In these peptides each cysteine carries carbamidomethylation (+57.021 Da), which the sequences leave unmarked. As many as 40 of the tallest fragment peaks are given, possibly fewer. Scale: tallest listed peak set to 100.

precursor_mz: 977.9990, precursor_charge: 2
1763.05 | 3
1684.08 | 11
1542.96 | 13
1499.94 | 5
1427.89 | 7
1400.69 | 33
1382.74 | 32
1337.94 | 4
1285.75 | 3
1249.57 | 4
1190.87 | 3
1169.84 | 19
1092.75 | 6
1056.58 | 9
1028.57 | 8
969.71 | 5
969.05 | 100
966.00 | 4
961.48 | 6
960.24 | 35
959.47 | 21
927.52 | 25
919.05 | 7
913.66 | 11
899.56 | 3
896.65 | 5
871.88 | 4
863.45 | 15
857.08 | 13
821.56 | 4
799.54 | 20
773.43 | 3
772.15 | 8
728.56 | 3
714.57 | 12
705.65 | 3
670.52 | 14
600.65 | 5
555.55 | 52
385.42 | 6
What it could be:
- ELAVDEELEKEDGLIPR: 0.99
Chemical formula: C84H139N21O32; Monoisotopic mass: 1953.9895 Da; Precursor mass error: -3.1 ppm; Bond coverage: 12 of 16; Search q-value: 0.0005; Source protein: Nuclear protein localization protein 4 (NPL4, P33755); Taxon: Saccharomyces cerevisiae; Order not shown by the fragments: G13-I15, P16-R17
Matched peaks:
1763.05 | 3 (b16-H2O)
1684.08 | 11 (b15)
1542.96 | 13 (y13)
1499.94 | 5 (none)
1427.89 | 7 (y12)
1400.69 | 33 (b12)
1382.74 | 32 (b12-H2O)
1337.94 | 4 (none)
1285.75 | 3 (b11)
1249.57 | 4 (none)
1190.87 | 3 (none)
1169.84 | 19 (y10)
1092.75 | 6 (none)
1056.58 | 9 (y9)
1028.57 | 8 (b9)
969.71 | 5 (none)
969.05 | 100 (p-H2O(2+))
966.00 | 4 (none)
961.48 | 6 (none)
960.24 | 35 (none)
959.47 | 21 (none)
927.52 | 25 (y8)
919.05 | 7 (none)
913.66 | 11 (y16(2+))
899.56 | 3 (b8)
896.65 | 5 (none)
871.88 | 4 (none)
863.45 | 15 (none)
857.08 | 13 (y15(2+))
821.56 | 4 (y14(2+))
799.54 | 20 (y7)
773.43 | 3 (none)
772.15 | 8 (y13(2+))
728.56 | 3 (none)
714.57 | 12 (y12(2+))
705.65 | 3 (y12-H2O(2+))
670.52 | 14 (y6)
600.65 | 5 (none)
555.55 | 52 (y5)
385.42 | 6 (none)

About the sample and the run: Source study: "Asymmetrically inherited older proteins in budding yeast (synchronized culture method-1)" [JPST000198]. Organism(s): Saccharomyces cerevisiae. The study looks for older proteins that are asymmetrically kept by budding yeast mother cells during division. Cells were synchronized in G1 with alpha-factor mating pheromone, then grown through one cycle while newly made proteins were labelled with a stable isotope amino acid. Mother and daughter cells were then separated and analysed in three datasets, each split into fractions. Sample conditions: material: mother cells; treatment: alpha-factor synchronization; time: one cell cycle after G1 release; fraction: fraction 2. Digested with trypsin. Acquisition instrument: LTQ Orbitrap. Fragment m/z values are accurate only to about 0.5.